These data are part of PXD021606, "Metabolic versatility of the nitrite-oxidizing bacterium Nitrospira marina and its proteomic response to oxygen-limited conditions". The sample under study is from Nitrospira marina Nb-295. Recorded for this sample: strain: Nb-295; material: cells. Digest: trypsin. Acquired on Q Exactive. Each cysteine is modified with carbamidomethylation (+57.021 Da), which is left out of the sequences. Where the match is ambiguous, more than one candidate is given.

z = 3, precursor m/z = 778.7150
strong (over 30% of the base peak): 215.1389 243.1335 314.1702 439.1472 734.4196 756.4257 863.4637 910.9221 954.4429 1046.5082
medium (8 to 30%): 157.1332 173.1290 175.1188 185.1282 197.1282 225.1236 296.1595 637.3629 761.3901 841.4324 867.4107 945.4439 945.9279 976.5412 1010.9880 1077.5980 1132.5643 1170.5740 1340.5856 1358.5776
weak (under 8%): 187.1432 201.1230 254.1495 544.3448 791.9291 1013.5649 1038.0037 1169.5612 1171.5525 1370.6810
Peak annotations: no ion series assigned
Call: none found
Precursor neutral mass: 2333.123 Da